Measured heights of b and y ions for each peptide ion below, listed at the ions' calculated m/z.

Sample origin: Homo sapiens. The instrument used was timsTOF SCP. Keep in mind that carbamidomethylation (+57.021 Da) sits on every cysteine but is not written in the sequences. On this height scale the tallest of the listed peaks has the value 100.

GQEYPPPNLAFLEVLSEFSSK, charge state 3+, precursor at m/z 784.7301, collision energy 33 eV
315.130	100	b3
468.245	36	y4
478.193	62	b4
684.320	61	y6
769.352	40	b7
883.394	71	b8
937.999	66	y17++
1456.711	38	b13

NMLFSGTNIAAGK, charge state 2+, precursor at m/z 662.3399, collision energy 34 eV
246.091	32	b2
275.171	34	y3
346.208	18	y4
359.175	100	b3
459.293	30	y5
506.243	29	b4
573.336	45	y6
674.383	21	y7
731.405	27	y8
818.437	35	y9
865.387	52	b8
965.505	21	y10
1078.589	22	y11

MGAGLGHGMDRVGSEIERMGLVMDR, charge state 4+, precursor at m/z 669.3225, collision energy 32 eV
260.106	66	b3
317.128	62	b4
430.212	38	b5
487.233	100	b6
520.255	65	y4
610.318	84	y10++
624.292	48	b7
633.339	44	y5
690.360	69	y6
796.400	83	y14++
927.381	74	b10

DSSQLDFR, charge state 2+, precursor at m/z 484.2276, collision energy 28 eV
322.187	66	y2
437.214	100	y3
550.298	69	y4
678.357	38	y5
765.389	38	y6

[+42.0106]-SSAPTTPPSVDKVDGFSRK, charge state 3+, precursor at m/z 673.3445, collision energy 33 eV
288.119	59	b3
390.246	34	y3
526.280	60	y9++
587.267	66	b6
594.336	36	y5
667.857	48	y12++
709.363	20	y6
716.383	65	y13++
766.907	33	y14++
808.431	28	y7
817.431	50	y15++
865.957	100	y16++
901.476	30	y17++
936.460	27	b18++
936.526	36	y8
1051.553	30	y9
1150.621	49	y10

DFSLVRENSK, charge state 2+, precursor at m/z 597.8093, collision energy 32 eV
348.188	41	y3
350.135	65	b3
477.230	67	y4
562.287	86	b5
633.331	28	y5
718.388	100	b6
732.400	75	y6
845.484	61	y7
847.431	16	b7
932.516	30	y8

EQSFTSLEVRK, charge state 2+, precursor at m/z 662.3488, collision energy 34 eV
531.325	98	y4
644.409	100	y5
731.441	65	y6
832.489	92	y7
979.557	62	y8
1066.589	76	y9

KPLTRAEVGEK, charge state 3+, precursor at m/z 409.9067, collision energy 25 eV
276.155	35	y2
333.177	75	y3
394.717	41	y7++
432.245	39	y4
445.241	22	y8++
448.272	38	b8++
476.782	35	b9++
501.783	34	y9++
541.304	42	b10++
550.309	100	y10++
561.288	38	y5
788.426	3	y7
796.468	23	b7
889.474	28	y8
1002.558	21	y9

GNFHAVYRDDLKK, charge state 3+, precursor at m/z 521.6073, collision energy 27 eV
275.208	36	y2
319.140	56	b3
388.292	100	y3
456.199	42	b4
527.236	54	b5
554.311	71	y9++
588.265	70	b10++
622.841	78	y10++
626.305	46	b6
644.807	69	b11++
696.375	46	y11++
708.855	61	b12++
753.397	29	y12++
1036.579	12	y8
1107.616	29	y9

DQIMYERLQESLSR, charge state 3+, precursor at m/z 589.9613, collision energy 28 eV
244.093	48	b2
357.177	33	b3
462.267	45	y4
488.217	36	b4
559.302	53	y9++
591.310	17	y5
640.833	100	y10++
706.354	88	y11++
719.368	30	y6
762.896	73	y12++
832.452	24	y7